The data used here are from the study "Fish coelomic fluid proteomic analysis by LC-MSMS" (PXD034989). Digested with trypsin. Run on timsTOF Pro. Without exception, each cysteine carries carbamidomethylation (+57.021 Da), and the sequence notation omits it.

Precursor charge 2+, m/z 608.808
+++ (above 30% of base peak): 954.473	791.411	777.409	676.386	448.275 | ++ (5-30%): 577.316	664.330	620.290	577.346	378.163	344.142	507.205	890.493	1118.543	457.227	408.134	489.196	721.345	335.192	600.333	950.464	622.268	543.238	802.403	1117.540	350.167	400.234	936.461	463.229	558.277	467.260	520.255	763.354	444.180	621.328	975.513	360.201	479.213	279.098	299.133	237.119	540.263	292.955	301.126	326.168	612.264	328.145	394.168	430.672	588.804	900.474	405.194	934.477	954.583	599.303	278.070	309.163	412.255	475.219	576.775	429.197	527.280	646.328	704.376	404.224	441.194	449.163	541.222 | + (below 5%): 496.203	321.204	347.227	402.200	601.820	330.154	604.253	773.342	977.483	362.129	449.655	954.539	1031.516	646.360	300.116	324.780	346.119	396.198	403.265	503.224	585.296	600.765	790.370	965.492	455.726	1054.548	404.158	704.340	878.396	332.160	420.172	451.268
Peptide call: VYYDVELTSK - 0.99
Mods: none | Molecular formula: C56H85N11O19 | Theoretical neutral mass: 1215.6023 Da | Bonds covered: 7 of 9 | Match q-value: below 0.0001 | Precursor neutral mass: 1215.601 Da
Peak labels:
* 335.192 = y3
* 344.142 = DVE internal
* 378.163 = YDV internal
* 448.275 = y4
* 457.227 = DVEL internal
* 507.205 = YDVE internal
* 541.222 = b4
* 577.316 = y5
* 676.386 = y6
* 791.411 = y7
* 936.461 = y8-H2O
* 954.473 = y8
* 1117.540 = y9
* 1118.543 = y9 iso1